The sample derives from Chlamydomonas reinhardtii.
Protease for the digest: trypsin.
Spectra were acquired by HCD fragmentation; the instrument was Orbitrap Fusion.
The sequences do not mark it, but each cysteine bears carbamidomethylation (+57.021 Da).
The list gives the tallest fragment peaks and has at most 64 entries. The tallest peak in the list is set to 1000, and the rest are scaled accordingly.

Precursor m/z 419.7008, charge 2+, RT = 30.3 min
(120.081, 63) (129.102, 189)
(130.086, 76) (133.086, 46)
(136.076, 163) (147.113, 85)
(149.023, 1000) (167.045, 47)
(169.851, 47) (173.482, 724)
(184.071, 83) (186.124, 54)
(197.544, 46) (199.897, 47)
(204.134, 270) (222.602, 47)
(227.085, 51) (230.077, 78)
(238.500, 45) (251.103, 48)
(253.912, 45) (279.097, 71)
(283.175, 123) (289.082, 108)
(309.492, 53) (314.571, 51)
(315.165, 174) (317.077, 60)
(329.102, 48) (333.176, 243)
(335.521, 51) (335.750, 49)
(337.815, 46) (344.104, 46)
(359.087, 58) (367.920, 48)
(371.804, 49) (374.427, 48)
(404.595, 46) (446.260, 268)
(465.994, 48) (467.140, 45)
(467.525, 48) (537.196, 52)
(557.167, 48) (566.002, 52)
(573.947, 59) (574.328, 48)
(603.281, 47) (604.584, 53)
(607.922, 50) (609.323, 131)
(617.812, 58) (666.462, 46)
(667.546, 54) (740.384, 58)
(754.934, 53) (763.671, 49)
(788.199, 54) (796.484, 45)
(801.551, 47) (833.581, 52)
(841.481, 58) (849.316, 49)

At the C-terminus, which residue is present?
K, lysine.

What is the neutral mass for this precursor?
In daltons, 837.387, from (m/z − 1.00728) × 2.

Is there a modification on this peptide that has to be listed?
No, none.

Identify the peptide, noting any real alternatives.
- NDYLEGK - high

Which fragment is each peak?
204.134	y2
446.260	y4
333.176	y3
129.102	y1-H2O
315.165	y3-H2O
136.076	immonium Y
609.323	y5
147.113	y1
230.077	b2
130.086	y1-NH3
186.124	y2-H2O

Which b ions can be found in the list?
b2.

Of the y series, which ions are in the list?
y1, y2, y3, y4 and y5.